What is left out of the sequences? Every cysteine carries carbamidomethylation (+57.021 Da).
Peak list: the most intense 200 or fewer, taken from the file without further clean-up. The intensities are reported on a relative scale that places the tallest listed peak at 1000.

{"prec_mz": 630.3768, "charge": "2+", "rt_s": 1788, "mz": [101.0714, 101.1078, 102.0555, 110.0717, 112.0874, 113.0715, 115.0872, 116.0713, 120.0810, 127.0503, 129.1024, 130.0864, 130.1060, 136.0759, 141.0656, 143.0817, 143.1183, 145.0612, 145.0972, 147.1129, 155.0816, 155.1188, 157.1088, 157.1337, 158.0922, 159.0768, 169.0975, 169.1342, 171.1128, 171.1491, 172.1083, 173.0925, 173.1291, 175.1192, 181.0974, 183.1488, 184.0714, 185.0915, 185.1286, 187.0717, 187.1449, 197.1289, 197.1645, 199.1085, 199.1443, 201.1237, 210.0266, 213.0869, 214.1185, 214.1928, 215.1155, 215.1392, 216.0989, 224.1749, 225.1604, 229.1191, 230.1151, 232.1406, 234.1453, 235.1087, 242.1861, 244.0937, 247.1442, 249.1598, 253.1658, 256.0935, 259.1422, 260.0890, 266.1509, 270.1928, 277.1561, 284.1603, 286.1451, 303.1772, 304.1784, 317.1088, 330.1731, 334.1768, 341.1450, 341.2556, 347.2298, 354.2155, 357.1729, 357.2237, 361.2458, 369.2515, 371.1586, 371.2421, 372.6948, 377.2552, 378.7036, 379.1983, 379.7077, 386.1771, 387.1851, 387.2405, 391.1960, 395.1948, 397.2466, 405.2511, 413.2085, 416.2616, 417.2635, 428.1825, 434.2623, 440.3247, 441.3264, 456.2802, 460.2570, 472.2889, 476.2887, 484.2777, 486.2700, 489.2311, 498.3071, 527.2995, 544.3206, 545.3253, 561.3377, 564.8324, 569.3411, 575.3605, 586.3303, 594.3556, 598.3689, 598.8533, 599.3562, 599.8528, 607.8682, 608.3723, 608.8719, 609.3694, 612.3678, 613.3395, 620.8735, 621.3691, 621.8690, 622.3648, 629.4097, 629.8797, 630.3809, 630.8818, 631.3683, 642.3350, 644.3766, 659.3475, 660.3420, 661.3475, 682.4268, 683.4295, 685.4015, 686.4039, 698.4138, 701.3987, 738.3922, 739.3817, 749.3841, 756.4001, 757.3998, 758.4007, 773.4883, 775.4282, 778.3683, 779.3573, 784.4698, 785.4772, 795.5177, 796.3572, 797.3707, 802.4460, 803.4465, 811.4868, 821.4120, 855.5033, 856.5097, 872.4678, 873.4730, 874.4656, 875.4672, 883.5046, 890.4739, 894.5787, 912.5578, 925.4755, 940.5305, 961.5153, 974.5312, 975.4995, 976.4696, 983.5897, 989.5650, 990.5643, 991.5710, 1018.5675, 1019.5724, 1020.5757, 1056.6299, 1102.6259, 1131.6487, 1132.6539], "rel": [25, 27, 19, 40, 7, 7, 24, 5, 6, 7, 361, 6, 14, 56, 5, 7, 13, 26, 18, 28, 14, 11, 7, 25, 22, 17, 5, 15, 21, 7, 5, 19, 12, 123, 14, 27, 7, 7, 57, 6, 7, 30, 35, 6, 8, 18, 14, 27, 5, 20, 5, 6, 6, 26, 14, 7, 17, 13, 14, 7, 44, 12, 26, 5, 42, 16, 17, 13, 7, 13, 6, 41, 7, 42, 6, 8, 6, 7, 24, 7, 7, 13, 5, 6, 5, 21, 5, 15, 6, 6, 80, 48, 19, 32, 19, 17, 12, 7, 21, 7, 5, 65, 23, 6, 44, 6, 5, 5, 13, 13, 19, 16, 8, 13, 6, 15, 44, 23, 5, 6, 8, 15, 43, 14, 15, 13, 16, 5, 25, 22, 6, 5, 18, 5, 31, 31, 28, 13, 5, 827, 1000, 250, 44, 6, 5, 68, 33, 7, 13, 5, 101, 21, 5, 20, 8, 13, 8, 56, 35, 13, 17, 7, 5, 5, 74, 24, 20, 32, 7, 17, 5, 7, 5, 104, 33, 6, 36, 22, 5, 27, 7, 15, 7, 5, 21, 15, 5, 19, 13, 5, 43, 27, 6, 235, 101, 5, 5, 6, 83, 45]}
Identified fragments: y1 +R = 175.12, y3 +PV = 371.24, y4 +T = 472.29, y5 +N = 586.33, y6 +V = 685.40, y7 +V = 784.47, y8 +A = 855.50, y9 +Y = 1018.57, y10 +L = 1131.65, b2 +KL = 242.19, b3 +Y = 405.25, b4 +A = 476.29, b5 +V = 575.36, y1-H2O = 157.11, y1-NH3 = 158.09, y3-NH3 = 354.22, b2-H2O = 224.17, b2-NH3 = 225.16, b3-H2O = 387.24, a1 = 101.11, a2 = 214.19, a3 = 377.26, precursor-H2O^2+ = 621.37, precursor^2+ = 630.38, int. YAV = 334.18, Imm-R-NH3 = 112.09, Imm-Y = 136.08, precursor-H2O^2+ M+1 = 621.87, precursor-H2O^2+ M+2 = 622.36, precursor^2+ M+1 = 630.88, y6 M+1 = 686.40, y7 M+1 = 785.48, y8 M+1 = 856.51, y9 M+1 = 1019.57, y9 M+2 = 1020.58, y10 M+1 = 1132.65
ID: KLYAVVNTPVR [firm, 99%]
Modifications: none | Elemental formula: C58H98N16O15 | Share of listed intensity explained: 41% | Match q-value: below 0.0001 | Protein match: Hypothetical membrane protein (FRAAL3918, Q0RIV4) | Residues: 110-120 | Organism: Frankia alni | Order not fixed by the main ion series: P9-V10
Another precursor seems to contribute: AATEHTGQPTVILAHTIK/3 at m/z 630.01, with b2 = 143.08, y1 = 147.11, y3 = 361.25, y4 = 498.31, y5 = 569.34, y6 = 682.43, b8 = 796.36, y8 = 894.58

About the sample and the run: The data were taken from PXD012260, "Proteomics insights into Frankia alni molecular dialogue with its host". Taxonomy: Frankia alni ACN14a. Conditions of this sample: strain: ACN14a. The proteins were cleaved with trypsin. Run on Q Exactive.